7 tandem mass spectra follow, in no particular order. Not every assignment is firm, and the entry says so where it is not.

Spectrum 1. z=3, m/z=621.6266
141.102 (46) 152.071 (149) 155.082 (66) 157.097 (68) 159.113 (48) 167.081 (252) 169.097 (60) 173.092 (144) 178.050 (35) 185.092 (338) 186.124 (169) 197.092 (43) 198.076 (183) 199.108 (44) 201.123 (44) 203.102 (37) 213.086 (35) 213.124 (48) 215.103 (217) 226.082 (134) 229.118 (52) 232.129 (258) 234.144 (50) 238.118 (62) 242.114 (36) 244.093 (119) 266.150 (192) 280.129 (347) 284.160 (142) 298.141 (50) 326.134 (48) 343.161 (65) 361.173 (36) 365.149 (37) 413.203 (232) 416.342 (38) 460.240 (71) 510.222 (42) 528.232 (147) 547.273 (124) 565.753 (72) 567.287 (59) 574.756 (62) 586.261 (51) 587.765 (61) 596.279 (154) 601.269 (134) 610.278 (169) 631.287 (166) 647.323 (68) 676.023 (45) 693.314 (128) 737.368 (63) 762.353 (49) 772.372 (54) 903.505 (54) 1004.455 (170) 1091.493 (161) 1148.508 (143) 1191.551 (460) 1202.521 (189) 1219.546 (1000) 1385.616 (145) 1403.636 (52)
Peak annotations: y2+ +NV at 232.129; y3+ +E at 361.173; y4+ +V at 460.240; y5+ +S at 547.273; b10+ at 1091.493; b11+ +G at 1148.508; b11++ at 574.756; b12+ +A at 1219.546; b12++ at 610.278; b14+ +PS at 1403.636; y2-NH3+ at 215.103; y3-H2O+ at 343.161; b11-H2O++ at 565.753; b12-NH3+ at 1202.521; b12-H2O++ at 601.269; b14-H2O+ at 1385.616; b14-H2O++ at 693.314; a12+ at 1191.551; internal PSV-H2O at 266.150; internal PSV at 284.160; internal PSVE at 413.203
Assignment: TNNQDFRGSAGAPSVENV
Estimated probability: 90%
Could also be: none in contention
Precursor mass error: +1.3 ppm
Intensity explained: 51%
Bonds covered: 7 of 17
Observed mass: 1861.858 Da
Residues whose order the peaks leave open: T1-A10, N17-V18

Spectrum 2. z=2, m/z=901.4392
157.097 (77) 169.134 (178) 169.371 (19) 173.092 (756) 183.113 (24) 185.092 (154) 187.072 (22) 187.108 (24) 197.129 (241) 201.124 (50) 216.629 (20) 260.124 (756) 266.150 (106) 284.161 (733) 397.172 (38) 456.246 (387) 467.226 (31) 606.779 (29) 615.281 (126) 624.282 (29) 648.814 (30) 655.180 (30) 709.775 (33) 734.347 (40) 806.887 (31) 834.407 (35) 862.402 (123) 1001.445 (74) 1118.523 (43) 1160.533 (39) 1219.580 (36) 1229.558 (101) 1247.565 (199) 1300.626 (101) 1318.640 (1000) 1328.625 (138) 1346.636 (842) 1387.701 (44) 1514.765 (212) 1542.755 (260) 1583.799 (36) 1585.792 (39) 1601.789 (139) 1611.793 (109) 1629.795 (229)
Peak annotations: y2+ +PG at 173.092; y3+ +S at 260.124; y5+ +PV at 456.246; y14+ at 1387.701; b6+ at 734.347; b7+ +Q at 862.402; b11+ at 1160.533; b12+ +S at 1247.565; b12++ at 624.282; b13+ +V at 1346.636; b15+ +PV at 1542.755; b16+ +S at 1629.795; b4-H2O+ at 397.172; b12-H2O+ at 1229.558; b12-H2O++ at 615.281; b13-H2O+ at 1328.625; b16-NH3++ at 806.887; a2+ at 201.124; a7+ at 834.407; a13+ at 1318.640; a15+ at 1514.765; a16+ at 1601.789; internal VG at 157.097; internal VP-CO at 169.134; internal PS at 185.092; internal GE at 187.072; internal SV at 187.108; internal VP at 197.129; internal SVP-H2O at 266.150; internal SVP at 284.161
Assignment: EVGEYRQPSGGSVPVSPG
Estimated probability: 90%
Could also be: none in contention
Precursor mass error: -0.2 ppm
Intensity explained: 92%
Bonds covered: 8 of 17
Observed mass: 1800.864 Da
Residues whose order the peaks leave open: E1-E4, Y5-R6, P8-G11, P14-V15, P17-G18

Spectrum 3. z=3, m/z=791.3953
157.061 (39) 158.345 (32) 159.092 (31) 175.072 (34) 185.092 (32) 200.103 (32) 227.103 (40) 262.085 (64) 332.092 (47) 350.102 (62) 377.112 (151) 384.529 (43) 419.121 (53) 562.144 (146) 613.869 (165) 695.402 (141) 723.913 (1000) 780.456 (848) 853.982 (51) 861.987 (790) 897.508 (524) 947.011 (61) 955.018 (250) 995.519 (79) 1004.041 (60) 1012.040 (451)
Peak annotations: y11++ at 613.869; y12++ +Y at 695.402; y13++ +G at 723.913; y14++ +L at 780.456; y15++ +Y at 861.987; y16++ +A at 897.508; y17++ +D at 955.018; y18++ +N at 1012.040; b3+ +SDM[+15.9949] at 350.102; b3-H2O+ at 332.092; b5-NH3+ at 562.144; a2+ at 175.072; internal M[+15.9949]N at 262.085; internal DM[+15.9949]N at 377.112
Assignment: SDM[+15.9949]NDAYLGYASAVILRNRVQ
Estimated probability: 90%
Could also be: none in contention
Precursor mass error: +2.1 ppm
Intensity explained: 89%
Bonds covered: 8 of 20
Observed mass: 2371.164 Da
Residues whose order the peaks leave open: S1-M3, A11-Q21

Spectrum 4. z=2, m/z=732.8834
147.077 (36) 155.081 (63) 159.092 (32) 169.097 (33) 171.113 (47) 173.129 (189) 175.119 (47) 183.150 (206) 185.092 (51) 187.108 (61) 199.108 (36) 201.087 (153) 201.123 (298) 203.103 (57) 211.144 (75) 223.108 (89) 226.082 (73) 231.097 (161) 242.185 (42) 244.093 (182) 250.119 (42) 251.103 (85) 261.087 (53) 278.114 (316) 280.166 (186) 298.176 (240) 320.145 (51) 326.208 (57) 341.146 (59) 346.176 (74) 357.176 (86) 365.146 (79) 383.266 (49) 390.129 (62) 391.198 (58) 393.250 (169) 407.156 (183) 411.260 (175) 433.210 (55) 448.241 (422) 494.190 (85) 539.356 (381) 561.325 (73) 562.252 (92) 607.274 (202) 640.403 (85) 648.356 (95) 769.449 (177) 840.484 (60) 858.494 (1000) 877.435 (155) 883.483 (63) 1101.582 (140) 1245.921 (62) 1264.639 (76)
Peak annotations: y3+ +TEA at 320.145; y4+ +K at 448.241; y5+ +L at 561.325; y6+ +S at 648.356; y8+ +PL at 858.494; y10+ +NE at 1101.582; y11+ +Y at 1264.639; b2+ +LS at 201.123; b5+ +YNE at 607.274; y2-H2O+ at 201.087; y8-H2O+ at 840.484; b3-H2O+ at 346.176; a2+ at 173.129; internal PLS-H2O at 280.166; internal PLS at 298.176; internal NEP at 341.146; internal SYN at 365.146; internal YNE at 407.156; internal PLSL at 411.260; internal SYNE at 494.190; internal PLSLK at 539.356; internal PLSLKT at 640.403
Assignment: LSYNEPLSLKTEA
Estimated probability: 99%
Could also be: none in contention
Precursor mass error: +1.0 ppm
Intensity explained: 60%
Bonds covered: 7 of 12
Observed mass: 1463.752 Da
Residues whose order the peaks leave open: L1-S2, N4-E5, P6-L7, T11-A13

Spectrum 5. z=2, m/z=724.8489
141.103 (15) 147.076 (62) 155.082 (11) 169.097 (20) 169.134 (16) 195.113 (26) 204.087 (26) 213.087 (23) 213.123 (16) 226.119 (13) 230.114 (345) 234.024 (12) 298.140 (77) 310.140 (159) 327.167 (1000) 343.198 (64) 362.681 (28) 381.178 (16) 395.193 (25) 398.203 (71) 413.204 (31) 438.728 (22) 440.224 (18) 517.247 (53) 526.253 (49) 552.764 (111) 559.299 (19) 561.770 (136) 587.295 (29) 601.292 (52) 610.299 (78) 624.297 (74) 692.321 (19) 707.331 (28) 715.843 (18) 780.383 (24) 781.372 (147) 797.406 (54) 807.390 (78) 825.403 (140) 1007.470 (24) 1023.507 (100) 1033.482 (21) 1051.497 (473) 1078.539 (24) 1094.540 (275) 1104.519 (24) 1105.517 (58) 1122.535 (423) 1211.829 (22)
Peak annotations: y2+ +PN at 230.114; y3+ +P at 327.167; y4+ +A at 398.203; y6+ +PE at 624.297; b4+ at 440.224; b5+ +F at 587.295; b6++ +H at 362.681; b7+ +T at 825.403; b7++ at 413.204; b9+ +PE at 1051.497; b9++ at 526.253; b10+ +A at 1122.535; b10++ at 561.770; b11++ +P at 610.299; y2-NH3+ at 213.087; y3-NH3+ at 310.140; y4-NH3+ at 381.178; b6-NH3+ at 707.331; b7-H2O+ at 807.390; b9-H2O+ at 1033.482; b9-H2O++ at 517.247; b10-H2O+ at 1104.519; b10-NH3+ at 1105.517; b10-H2O++ at 552.764; b11-H2O++ at 601.292; a5+ at 559.299; a7+ at 797.406; a9+ at 1023.507; a10+ at 1094.540; parent-H2O++ at 715.843; internal AP-CO at 141.103; internal AP at 169.097; internal PP at 195.113; internal PEA at 298.140; internal PEAP at 395.193
Assignment: [-17.0265]-QRATFHTPEAPPN
Estimated probability: 99%
Could also be: none in contention
Precursor mass error: -0.8 ppm
Intensity explained: 89%
Bonds covered: 7 of 12
Observed mass: 1447.683 Da
Residues whose order the peaks leave open: Q1-T4, P8-E9, P12-N13

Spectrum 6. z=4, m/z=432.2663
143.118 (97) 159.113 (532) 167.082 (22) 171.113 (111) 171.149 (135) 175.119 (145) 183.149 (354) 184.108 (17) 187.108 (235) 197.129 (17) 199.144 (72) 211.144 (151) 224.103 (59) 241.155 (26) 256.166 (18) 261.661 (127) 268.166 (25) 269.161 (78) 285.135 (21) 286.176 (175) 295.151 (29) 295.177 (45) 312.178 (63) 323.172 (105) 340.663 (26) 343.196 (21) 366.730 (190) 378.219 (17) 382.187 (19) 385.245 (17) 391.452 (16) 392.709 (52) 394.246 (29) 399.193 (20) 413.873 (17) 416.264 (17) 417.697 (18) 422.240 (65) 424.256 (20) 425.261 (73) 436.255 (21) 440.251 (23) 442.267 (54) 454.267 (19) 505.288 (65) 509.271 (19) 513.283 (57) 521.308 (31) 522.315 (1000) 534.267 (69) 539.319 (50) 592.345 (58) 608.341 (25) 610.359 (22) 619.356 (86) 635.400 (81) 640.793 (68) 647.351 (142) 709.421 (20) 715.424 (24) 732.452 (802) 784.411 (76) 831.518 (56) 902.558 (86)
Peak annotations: y1+ +R at 175.119; y2+ +H at 312.178; y3+ +L at 425.261; y4+ +P at 522.315; y4++ at 261.661; y5+ +L at 635.400; y6+ +P at 732.452; y6++ at 366.730; y7+ +V at 831.518; y7++ at 416.264; y8+ +A at 902.558; b2+ +SV at 187.108; b3+ +V at 286.176; b4+ +V at 385.245; b5+ +G at 442.267; b6+ +P at 539.319; y2-NH3+ at 295.151; y4-NH3+ at 505.288; y6-NH3+ at 715.424; b3-H2O+ at 268.166; b5-H2O+ at 424.256; b6-H2O+ at 521.308; b7-H2O+ at 608.341; a2+ at 159.113; internal VA-CO at 143.118; internal VA at 171.113; internal VV-CO at 171.149; internal PL-CO at 183.149; internal VP at 197.129; internal VV at 199.144; internal PL at 211.144; internal VVG at 256.166; internal PSVVA at 454.267
Assignment: SVVVGPSVVAVPLPLHR
Estimated probability: 99%
Could also be: none in contention
Precursor mass error: +3.5 ppm
Intensity explained: 79%
Bonds covered: 13 of 16
Observed mass: 1725.036 Da
Residues whose order the peaks leave open: S1-V2, S7-V9

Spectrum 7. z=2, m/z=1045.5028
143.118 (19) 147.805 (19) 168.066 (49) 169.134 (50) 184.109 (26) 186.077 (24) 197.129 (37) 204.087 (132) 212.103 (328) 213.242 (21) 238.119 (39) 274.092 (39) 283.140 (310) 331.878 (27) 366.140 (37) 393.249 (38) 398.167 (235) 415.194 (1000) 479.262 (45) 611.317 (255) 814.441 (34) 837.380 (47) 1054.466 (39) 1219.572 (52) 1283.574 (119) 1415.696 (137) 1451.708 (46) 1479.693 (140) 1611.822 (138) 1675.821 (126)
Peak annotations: y4+ at 415.194; y6+ +PV at 611.317; b9+ at 1054.466; b11+ +TQ at 1283.574; b13+ +PV at 1479.693; b15+ +PV at 1675.821; y4-NH3+ at 398.167; b11-CH4SO+ at 1219.572; b13-CH4SO+ at 1415.696; b15-CH4SO+ at 1611.822; a13+ at 1451.708; internal PV-CO at 169.134; internal NP-CO at 184.109; internal PV at 197.129; internal NP at 212.103; internal PNA at 283.140; internal PVPV at 393.249; internal PVPNA at 479.262
Assignment: KGM[+15.9949]NPPSYYTQPVPVPNAN
Estimated probability: 60%
Could also be: none in contention
Observed mass: 2088.991 Da

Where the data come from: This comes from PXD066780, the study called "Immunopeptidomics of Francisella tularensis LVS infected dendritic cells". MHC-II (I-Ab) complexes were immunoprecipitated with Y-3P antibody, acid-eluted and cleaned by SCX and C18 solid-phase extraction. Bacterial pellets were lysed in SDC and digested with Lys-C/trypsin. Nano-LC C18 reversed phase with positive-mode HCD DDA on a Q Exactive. Protease: none. Instrument for these spectra: Q Exactive.